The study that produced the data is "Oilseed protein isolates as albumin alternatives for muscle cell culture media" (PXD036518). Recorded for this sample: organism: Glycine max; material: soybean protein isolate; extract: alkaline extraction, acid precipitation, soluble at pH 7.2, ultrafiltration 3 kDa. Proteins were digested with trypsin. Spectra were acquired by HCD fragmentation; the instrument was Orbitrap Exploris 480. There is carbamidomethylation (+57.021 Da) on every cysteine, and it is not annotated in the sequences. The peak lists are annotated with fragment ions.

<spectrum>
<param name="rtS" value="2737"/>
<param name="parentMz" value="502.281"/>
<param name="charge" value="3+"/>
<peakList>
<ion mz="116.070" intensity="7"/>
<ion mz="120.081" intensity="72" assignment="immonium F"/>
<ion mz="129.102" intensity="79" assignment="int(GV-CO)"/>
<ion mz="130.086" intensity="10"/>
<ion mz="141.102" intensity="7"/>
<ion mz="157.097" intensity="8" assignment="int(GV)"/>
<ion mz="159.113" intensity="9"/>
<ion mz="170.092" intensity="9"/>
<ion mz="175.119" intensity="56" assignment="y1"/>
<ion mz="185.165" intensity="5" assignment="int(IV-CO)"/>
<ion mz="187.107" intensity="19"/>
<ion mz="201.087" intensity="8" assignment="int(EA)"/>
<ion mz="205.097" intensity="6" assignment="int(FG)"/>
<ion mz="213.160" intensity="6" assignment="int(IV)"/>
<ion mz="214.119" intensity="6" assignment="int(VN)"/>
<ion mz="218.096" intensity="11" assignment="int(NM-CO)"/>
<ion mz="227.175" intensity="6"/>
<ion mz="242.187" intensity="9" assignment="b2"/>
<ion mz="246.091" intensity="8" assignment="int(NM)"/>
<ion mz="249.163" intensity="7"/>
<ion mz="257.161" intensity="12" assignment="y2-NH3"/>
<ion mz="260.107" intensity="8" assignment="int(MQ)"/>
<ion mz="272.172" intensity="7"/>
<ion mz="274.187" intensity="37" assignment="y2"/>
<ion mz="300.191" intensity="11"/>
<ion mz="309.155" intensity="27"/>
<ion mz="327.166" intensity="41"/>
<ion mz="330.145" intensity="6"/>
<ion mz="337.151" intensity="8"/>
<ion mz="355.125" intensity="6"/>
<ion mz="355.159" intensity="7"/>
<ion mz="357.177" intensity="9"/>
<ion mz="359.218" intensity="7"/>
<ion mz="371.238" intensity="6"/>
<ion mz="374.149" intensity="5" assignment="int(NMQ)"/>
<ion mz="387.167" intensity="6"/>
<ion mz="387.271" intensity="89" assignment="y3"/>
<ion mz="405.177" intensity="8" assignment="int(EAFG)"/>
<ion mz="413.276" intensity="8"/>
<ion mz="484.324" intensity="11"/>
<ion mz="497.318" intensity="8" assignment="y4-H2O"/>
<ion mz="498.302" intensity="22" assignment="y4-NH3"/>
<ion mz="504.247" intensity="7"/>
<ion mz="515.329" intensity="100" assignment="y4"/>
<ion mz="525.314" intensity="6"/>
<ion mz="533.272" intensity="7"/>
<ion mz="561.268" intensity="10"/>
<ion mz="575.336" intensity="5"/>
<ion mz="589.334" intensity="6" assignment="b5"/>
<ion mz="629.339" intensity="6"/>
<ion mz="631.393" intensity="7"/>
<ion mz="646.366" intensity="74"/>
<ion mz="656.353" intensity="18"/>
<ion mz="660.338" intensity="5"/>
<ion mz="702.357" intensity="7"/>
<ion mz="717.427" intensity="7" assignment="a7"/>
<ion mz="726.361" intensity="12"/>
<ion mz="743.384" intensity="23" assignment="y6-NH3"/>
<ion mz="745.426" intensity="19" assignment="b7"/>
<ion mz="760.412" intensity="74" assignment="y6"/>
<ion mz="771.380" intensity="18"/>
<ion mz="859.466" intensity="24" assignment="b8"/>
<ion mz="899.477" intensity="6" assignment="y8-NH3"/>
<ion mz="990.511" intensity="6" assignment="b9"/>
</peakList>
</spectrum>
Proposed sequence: LKEAFGVNMQIVR
ID confidence: 0.98
PTMs: none
Monoisotopic mass: 1503.8232 Da
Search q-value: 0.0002
Protein match: Glycinin G2 (GY2, P04405)
Location: 226-238
Precursor neutral mass: 1503.821 Da
Termini: one end was not made by the enzyme
Residues whose order the peaks leave open: L1-K2, E3-F5, G6-V7